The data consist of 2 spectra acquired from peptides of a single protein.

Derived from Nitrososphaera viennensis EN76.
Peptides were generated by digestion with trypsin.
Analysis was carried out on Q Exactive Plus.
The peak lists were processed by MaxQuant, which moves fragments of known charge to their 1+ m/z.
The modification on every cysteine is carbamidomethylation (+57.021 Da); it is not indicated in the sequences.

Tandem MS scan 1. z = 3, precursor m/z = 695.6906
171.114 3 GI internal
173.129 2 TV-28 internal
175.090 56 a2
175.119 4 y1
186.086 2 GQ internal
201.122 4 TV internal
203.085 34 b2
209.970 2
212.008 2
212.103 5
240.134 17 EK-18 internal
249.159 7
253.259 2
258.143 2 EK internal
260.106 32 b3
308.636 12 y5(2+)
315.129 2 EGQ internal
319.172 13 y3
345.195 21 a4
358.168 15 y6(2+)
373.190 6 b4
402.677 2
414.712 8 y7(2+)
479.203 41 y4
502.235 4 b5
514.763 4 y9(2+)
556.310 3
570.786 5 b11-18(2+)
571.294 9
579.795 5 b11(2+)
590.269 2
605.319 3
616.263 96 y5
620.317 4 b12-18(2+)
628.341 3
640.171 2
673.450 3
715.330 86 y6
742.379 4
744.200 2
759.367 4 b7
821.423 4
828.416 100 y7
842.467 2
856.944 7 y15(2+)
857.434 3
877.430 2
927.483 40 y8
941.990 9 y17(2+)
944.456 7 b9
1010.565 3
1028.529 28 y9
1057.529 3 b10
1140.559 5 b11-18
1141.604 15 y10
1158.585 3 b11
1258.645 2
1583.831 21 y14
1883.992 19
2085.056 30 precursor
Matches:
1. AMGIEKEGQLTVLVHCGSR - 99%

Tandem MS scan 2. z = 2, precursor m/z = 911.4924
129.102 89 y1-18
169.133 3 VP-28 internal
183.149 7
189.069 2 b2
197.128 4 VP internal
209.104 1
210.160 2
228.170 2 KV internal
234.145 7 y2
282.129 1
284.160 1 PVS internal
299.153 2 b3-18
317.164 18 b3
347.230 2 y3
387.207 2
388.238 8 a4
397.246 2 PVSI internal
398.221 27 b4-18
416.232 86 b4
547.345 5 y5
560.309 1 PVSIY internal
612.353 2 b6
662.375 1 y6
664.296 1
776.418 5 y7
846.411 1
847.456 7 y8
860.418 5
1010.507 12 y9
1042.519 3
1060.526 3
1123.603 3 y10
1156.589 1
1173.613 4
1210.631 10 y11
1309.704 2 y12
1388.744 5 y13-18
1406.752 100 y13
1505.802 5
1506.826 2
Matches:
1. GMKVPVSIYANDSLISK - 99%

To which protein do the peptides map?
tRNA-splicing ligase RtcB (rtcB, A0A060HJR9).

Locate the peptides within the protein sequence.
GMKVPVSIYANDSLISK (29-45), AMGIEKEGQLTVLVHCGSR (229-247).

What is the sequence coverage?
Together they cover 36 out of 490 residues (7%).